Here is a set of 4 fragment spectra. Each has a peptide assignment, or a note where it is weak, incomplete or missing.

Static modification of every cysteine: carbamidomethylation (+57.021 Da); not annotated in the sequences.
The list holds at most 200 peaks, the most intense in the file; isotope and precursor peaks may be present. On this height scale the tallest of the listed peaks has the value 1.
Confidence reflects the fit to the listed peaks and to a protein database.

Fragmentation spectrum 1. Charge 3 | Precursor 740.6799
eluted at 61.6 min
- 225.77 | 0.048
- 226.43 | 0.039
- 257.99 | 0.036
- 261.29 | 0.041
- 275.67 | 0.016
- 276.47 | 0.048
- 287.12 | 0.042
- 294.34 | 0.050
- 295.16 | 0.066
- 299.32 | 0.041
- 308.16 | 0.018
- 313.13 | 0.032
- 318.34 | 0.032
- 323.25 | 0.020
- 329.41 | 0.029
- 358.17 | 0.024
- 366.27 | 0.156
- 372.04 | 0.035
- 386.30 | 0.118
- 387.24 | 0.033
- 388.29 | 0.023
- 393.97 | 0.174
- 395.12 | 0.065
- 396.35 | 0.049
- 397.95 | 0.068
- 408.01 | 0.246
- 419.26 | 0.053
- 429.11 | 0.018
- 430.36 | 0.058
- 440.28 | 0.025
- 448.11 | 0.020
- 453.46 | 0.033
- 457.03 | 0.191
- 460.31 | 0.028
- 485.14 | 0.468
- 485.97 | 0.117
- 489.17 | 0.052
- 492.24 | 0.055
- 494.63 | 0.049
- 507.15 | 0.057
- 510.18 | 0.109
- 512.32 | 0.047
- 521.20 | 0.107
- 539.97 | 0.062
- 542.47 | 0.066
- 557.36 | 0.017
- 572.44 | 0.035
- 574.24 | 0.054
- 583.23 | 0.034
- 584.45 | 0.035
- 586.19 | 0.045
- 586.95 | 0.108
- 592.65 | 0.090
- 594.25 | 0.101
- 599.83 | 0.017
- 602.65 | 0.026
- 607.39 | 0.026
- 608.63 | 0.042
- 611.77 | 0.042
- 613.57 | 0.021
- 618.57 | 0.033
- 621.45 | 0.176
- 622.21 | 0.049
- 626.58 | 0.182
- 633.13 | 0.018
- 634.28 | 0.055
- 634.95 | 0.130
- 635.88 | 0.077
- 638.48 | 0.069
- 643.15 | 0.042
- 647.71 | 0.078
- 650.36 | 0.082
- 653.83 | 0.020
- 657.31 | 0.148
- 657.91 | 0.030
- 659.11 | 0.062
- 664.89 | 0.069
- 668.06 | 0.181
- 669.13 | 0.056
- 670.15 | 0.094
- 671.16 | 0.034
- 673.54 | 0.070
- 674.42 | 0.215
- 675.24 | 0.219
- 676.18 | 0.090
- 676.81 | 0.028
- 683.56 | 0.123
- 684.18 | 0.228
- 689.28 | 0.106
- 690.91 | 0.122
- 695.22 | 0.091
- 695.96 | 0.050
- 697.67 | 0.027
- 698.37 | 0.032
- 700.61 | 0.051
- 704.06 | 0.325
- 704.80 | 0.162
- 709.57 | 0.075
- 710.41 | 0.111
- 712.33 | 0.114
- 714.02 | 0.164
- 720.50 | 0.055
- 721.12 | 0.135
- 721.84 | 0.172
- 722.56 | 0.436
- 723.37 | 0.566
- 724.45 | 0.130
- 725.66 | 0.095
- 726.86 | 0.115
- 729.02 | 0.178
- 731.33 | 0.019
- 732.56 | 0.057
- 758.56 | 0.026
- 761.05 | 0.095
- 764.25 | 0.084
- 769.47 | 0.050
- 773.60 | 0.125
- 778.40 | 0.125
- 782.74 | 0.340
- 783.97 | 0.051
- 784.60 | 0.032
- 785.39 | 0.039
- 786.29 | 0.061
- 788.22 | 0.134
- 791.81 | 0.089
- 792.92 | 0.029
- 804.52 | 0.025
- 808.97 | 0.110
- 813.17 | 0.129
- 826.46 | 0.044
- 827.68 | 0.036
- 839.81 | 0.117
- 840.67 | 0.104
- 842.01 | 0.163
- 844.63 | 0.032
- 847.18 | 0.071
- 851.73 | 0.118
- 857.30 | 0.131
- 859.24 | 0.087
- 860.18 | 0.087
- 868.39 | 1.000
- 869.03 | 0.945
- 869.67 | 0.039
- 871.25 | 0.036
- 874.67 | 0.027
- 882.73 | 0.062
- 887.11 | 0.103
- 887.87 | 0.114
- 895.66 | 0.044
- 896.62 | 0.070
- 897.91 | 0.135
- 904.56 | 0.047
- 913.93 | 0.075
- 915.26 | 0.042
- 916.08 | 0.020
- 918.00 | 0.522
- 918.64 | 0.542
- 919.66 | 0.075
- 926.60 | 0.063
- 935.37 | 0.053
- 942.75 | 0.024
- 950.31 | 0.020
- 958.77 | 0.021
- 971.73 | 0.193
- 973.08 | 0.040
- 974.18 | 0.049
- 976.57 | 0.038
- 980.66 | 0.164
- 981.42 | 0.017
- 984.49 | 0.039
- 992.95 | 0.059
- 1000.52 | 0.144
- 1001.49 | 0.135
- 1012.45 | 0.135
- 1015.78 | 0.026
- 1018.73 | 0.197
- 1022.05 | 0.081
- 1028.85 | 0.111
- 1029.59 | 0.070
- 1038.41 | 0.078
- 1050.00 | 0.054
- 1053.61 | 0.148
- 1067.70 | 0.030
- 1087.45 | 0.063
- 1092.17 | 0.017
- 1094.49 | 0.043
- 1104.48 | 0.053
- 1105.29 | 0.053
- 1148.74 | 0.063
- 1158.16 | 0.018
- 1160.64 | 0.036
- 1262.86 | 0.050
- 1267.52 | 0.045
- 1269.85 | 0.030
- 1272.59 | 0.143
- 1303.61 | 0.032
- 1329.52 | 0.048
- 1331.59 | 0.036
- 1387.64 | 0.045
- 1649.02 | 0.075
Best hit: AN[-17.0265]GCVGDGVTDDTAAIQALFNK
P(correct): 0.70
Precursor neutral mass: 2219.018 Da
Peak assignments: 408.01: y3 +FNK; 521.20: y4 +L; 704.06: y13 2+; 782.74: y15 2+ +GV; 839.81: y16 2+ +D; 868.39: y17 2+ +G; 918.00: y18 2+ +V; 485.14: b5; 714.02: b8 +GDG; 813.17: b9 +V; 980.66: b20 2+; 897.91: b19-H2O 2+; 457.03: a5; 485.97: b5 13C

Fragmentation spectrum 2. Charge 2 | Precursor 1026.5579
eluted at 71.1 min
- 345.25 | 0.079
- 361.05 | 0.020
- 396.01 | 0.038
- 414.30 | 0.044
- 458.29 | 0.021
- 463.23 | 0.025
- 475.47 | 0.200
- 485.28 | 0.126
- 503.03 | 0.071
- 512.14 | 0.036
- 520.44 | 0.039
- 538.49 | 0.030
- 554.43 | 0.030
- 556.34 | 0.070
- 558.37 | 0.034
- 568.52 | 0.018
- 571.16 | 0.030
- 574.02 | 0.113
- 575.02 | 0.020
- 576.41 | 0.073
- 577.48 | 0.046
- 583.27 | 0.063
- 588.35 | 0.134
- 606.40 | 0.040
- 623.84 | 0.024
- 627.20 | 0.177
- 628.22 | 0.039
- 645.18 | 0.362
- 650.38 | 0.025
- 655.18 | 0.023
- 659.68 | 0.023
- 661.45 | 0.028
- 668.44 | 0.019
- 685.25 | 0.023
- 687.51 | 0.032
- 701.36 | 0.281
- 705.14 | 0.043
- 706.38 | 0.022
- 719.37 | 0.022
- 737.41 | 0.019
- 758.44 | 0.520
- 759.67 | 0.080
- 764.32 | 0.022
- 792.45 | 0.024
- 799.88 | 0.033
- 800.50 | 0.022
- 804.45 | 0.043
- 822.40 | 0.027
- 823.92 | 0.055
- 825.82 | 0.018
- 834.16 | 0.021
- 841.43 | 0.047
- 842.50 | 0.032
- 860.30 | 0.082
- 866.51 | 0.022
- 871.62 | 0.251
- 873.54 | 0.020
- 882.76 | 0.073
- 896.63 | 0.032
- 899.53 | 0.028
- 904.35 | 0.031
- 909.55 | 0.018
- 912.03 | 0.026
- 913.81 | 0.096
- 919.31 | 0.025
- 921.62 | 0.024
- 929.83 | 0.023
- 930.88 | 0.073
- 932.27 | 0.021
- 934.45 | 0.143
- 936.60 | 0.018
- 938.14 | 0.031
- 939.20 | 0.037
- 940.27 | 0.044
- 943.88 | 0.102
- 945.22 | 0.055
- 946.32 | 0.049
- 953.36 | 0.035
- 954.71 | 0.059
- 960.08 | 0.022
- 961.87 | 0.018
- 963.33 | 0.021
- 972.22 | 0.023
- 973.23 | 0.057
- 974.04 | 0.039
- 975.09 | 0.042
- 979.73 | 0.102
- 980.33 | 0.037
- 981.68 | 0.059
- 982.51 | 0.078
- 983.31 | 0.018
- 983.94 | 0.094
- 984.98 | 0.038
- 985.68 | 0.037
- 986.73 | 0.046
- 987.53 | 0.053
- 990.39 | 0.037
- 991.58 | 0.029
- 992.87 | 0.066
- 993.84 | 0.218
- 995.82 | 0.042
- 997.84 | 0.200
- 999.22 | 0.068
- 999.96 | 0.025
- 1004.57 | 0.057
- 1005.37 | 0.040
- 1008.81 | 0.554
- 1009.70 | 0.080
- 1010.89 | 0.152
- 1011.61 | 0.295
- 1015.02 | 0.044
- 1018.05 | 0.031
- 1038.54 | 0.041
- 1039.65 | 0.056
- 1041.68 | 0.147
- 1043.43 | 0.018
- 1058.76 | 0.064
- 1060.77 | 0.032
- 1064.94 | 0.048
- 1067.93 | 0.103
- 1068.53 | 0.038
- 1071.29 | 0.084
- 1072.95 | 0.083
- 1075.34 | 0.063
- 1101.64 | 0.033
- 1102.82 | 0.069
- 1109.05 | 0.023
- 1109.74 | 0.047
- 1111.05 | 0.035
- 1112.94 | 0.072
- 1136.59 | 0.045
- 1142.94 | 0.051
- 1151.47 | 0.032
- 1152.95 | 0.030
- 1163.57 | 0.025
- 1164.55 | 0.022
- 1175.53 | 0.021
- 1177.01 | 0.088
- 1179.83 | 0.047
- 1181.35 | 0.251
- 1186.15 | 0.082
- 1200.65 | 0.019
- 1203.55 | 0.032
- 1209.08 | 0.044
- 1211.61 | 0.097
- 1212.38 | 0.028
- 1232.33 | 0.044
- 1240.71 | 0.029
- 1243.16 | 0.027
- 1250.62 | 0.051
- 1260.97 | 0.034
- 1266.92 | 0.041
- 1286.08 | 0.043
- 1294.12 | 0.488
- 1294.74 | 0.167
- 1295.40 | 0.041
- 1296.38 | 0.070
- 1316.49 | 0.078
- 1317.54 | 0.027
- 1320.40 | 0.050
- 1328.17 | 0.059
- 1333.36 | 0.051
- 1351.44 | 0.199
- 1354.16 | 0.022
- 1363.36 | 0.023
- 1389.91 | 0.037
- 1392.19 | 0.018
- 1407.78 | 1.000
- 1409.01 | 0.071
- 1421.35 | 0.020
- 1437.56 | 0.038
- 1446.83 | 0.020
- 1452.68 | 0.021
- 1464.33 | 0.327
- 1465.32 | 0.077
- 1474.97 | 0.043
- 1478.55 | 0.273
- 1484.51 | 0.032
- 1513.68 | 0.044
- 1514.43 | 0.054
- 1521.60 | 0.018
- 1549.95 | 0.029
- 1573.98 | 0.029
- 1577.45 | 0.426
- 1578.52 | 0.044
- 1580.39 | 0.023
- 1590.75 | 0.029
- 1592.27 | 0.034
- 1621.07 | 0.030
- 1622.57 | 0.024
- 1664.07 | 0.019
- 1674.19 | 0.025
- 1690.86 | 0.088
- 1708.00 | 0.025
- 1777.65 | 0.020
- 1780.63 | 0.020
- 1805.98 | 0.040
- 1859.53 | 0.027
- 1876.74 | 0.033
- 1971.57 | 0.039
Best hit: [+27.9949]-TGGTSAAAPVVAGIIGLLNDAR
P(correct): 0.90
Precursor mass error: +0.1 ppm; Precursor neutral mass: 2051.101 Da
Peak assignments: 361.05: y3 +DAR; 588.35: y5 +LN; 701.36: y6 +L; 758.44: y7 +G; 871.62: y8 +I; 1041.68: y10 +GI; 1211.61: y12 +VA; 1407.78: y14 +PV; 1478.55: y15 +A; 1708.00: y18 +SAA; 503.03: b6; 574.02: b7 +A; 645.18: b8 +A; 841.43: b10 +PV; 1011.61: b12 +VA; 1068.53: b13 +G; 1181.35: b14 +I; 1294.74: b15 +I; 1351.44: b16 +G; 1690.86: y18-NH3; 485.28: b6-H2O; 627.20: b8-H2O; 1163.57: b14-H2O; 1446.83: b17-H2O; 575.02: b7 13C; 628.22: b8-H2O 13C; 842.50: b10 13C; 1164.55: b14-H2O 13C

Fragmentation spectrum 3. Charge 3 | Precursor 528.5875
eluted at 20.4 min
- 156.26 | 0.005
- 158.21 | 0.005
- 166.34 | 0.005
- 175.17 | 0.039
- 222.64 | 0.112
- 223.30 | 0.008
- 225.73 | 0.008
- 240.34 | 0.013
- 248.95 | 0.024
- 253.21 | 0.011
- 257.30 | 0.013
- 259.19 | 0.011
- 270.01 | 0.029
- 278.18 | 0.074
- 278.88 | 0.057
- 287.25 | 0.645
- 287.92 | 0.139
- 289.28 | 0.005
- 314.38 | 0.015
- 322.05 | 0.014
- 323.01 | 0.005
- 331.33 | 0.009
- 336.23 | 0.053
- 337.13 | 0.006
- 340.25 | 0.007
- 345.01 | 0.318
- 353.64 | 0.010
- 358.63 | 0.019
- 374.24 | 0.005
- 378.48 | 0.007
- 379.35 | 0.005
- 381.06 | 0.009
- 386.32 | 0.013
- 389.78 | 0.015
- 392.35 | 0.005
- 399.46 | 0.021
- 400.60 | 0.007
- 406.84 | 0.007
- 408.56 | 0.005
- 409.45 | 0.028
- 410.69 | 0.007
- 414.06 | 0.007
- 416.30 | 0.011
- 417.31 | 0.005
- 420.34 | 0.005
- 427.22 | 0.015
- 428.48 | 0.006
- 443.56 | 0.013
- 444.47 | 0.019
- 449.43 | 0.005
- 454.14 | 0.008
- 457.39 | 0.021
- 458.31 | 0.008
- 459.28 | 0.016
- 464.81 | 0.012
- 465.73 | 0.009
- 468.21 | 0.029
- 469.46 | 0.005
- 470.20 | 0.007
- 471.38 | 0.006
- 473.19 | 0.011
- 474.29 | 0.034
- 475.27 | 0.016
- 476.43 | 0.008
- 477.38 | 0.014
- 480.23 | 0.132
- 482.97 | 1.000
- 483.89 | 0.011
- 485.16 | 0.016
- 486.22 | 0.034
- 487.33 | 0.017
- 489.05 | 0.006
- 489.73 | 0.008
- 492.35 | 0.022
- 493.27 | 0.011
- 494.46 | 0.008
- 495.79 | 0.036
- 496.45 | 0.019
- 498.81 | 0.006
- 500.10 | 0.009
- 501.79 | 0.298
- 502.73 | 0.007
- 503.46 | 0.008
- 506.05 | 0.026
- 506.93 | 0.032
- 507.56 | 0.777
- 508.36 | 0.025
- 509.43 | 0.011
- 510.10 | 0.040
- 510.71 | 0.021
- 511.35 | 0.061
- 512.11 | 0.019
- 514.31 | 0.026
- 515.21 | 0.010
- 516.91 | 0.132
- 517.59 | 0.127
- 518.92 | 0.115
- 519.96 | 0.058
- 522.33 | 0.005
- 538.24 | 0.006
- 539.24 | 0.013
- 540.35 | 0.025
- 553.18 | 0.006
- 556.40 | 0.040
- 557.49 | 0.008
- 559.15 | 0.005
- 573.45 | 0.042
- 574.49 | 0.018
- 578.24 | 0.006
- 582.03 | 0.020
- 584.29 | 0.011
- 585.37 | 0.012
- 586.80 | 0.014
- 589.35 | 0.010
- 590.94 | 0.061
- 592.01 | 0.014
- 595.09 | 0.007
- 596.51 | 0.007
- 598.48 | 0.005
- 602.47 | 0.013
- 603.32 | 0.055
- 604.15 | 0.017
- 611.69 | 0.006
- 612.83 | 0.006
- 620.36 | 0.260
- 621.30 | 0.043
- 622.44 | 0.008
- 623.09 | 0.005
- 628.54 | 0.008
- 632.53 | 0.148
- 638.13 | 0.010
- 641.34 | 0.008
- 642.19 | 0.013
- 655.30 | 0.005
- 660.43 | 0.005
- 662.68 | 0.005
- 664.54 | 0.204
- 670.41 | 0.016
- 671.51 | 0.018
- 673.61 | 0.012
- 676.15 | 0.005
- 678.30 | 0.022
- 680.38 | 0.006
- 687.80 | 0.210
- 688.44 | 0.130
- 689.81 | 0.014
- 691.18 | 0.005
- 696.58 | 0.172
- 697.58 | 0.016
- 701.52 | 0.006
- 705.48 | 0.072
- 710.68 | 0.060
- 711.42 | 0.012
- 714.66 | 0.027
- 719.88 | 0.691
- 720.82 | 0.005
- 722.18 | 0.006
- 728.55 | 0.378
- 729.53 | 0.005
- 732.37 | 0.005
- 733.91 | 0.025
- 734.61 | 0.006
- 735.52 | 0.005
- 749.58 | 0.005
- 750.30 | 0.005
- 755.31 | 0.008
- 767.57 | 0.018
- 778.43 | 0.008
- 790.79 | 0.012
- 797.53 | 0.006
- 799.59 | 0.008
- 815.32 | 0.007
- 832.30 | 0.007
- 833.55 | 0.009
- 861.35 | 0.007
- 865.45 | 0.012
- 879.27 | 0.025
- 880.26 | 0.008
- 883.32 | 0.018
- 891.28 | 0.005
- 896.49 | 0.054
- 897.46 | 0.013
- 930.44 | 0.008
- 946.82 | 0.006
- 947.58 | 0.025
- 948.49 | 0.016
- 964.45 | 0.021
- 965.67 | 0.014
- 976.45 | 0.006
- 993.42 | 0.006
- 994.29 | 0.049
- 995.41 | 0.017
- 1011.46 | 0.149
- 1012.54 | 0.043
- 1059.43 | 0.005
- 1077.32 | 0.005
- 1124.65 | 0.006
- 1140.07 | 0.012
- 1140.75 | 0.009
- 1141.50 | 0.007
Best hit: KQM[+15.9949]TDFEN[+0.9840]ELRR
P(correct): 0.99
Precursor mass error: -0.2 ppm; Precursor neutral mass: 1582.741 Da
Peak assignments: 175.17: y1 +R; 222.64: y3 2+ +LR; 573.45: y4 +E; 287.25: y4 2+; 688.44: y5 +N[+0.9840]; 345.01: y5 2+; 409.45: y6 2+ +E; 964.45: y7 +F; 482.97: y7 2+; 540.35: y8 2+ +D; 590.94: y9 2+ +T; 664.54: y10 2+ +M[+15.9949]; 728.55: y11 2+ +Q; 620.36: b5; 896.49: b7 +FE; 1011.46: b8 +N[+0.9840]; 705.48: b11 2+ +ELR; 556.40: y4-NH3; 603.32: b5-NH3; 696.58: b11-H2O 2+; 557.49: y4-NH3 13C; 574.49: y4 13C; 604.15: b5-NH3 13C; 621.30: b5 13C; 897.46: b7 13C; 1012.54: b8 13C

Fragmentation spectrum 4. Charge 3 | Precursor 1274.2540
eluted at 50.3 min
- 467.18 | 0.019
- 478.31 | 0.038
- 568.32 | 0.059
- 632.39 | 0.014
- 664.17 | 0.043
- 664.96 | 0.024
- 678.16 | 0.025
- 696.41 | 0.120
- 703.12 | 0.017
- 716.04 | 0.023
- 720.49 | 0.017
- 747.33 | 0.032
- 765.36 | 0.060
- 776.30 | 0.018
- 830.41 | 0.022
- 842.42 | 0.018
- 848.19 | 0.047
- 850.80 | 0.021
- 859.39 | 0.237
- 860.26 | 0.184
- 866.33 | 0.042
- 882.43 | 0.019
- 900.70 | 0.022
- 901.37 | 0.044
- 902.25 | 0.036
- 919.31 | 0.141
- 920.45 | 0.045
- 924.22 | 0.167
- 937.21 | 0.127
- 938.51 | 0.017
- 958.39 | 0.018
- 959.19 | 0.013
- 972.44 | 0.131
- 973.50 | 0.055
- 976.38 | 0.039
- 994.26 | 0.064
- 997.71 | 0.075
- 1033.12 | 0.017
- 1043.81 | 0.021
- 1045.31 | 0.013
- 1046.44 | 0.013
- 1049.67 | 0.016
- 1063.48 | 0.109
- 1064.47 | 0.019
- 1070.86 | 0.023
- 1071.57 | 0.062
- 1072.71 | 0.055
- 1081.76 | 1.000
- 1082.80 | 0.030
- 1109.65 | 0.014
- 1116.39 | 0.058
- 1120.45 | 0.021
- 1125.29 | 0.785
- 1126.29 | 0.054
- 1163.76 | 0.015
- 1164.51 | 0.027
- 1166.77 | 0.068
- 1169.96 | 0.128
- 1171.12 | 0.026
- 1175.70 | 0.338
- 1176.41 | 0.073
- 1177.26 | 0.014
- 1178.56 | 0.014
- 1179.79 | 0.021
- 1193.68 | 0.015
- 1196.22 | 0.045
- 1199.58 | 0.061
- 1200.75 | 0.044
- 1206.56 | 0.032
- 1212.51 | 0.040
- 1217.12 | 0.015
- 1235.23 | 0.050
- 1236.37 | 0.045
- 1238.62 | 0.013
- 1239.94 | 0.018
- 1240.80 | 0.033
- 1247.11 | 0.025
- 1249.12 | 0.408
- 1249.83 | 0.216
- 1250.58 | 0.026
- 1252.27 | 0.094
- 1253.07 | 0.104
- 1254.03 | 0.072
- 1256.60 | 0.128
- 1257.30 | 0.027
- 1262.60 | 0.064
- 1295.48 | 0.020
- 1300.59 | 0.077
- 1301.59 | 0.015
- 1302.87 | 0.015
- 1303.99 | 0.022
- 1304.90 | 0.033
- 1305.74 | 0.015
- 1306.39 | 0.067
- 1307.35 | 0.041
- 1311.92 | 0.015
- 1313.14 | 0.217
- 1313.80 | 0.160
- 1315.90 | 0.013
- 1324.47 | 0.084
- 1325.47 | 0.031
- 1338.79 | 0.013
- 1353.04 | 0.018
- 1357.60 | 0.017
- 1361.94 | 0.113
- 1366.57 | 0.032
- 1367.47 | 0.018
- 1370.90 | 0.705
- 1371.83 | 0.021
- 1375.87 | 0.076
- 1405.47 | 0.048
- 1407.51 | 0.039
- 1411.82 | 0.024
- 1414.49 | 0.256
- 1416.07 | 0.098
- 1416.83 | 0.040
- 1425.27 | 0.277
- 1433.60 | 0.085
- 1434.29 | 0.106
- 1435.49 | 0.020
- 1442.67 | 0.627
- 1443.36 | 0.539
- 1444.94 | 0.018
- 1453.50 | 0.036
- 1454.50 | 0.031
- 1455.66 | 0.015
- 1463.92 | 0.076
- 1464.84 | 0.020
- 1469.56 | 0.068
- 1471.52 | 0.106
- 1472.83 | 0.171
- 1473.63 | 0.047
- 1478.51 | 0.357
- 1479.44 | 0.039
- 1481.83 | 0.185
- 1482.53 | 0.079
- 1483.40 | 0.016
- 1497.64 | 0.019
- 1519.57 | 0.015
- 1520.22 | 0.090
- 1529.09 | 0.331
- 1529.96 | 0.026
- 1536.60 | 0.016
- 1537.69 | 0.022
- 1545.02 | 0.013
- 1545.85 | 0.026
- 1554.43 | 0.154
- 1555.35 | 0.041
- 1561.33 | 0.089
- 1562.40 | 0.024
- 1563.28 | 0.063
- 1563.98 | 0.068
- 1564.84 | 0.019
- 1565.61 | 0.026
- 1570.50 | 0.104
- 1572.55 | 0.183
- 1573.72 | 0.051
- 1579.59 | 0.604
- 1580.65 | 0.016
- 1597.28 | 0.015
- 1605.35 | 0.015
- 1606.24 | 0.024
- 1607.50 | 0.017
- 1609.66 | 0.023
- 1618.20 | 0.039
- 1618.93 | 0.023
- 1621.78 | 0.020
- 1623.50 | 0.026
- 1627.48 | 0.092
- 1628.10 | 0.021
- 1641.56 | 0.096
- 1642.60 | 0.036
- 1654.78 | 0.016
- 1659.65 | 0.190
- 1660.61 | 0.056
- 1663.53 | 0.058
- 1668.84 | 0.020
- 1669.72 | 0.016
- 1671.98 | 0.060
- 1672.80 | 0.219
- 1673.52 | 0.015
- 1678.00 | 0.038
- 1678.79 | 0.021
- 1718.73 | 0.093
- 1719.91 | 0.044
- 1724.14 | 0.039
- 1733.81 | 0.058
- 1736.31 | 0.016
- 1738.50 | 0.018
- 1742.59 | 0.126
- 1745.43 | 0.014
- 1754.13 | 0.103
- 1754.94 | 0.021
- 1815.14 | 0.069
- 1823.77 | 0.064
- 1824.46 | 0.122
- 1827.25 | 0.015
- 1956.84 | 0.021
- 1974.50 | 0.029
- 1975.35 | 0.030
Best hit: DAQYWTTAGSN[+0.9840]GAFTSPAM[+15.9949]KPGTYTQVLYQTEYR
P(correct): 0.90
Precursor mass error: +1.0 ppm; Precursor neutral mass: 3819.740 Da
Peak assignments: 568.32: y4; 696.41: y5 +Q; 859.39: y6 +Y; 972.44: y7 +L; 1071.57: y8 +V; 1199.58: y9 +Q; 1300.59: y10 +T; 1718.73: y14; 924.22: y15 2+ +K; 1081.76: y18 2+ +PAM[+15.9949]; 1125.29: y19 2+ +S; 1175.70: y20 2+ +T; 1249.12: y21 2+ +F; 1313.14: y23 2+ +GA; 1370.90: y24 2+ +N[+0.9840]; 1414.49: y25 2+ +S; 1442.67: y26 2+ +G; 1478.51: y27 2+ +A; 1529.09: y28 2+ +T; 1579.59: y29 2+ +T; 1754.13: y31 2+ +YW; 478.31: b4; 664.17: b5 +W; 765.36: b6 +T; 866.33: b7 +T; 1324.47: b13; 1471.52: b14 +F; 1572.55: b15 +T; 1659.65: b16 +S; 1425.27: b27 2+; 1481.83: b28 2+ +L; 1563.28: b29 2+ +Y; 1627.48: b30 2+ +Q; 1742.59: b32 2+ +TE; 747.33: b6-H2O; 919.31: b8-H2O; 976.38: b9-H2O; 1063.48: b10-H2O; 1641.56: b16-H2O; 1252.27: b24-H2O 2+; 1416.07: b27-H2O 2+; 1472.83: b28-H2O 2+; 937.21: b8 or y25-H2O 3+; 1554.43: b29-H2O 2+ or b15-H2O; 973.50: y7 13C; 1064.47: b10-H2O 13C; 1200.75: y9 13C; 1301.59: y10 13C; 1325.47: b13 13C; 1573.72: b15 13C; 1660.61: b16 13C; 1719.91: y14 13C

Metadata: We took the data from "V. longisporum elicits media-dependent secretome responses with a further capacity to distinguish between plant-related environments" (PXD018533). Taxonomy: Verticillium longisporum. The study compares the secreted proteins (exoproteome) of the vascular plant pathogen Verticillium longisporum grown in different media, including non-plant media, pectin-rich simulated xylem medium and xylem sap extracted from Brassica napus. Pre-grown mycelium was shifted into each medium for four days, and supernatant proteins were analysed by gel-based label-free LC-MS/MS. Sample conditions: strain: Vl43; material: culture supernatant (exoproteome); medium: simulated xylem medium; time: 4 days in test medium after 4 days pre-culture. Proteolysis was carried out with trypsin. The instrument in this experiment was LTQ Orbitrap Velos; ions were fragmented by CID. Fragment m/z values are accurate only to about 0.5.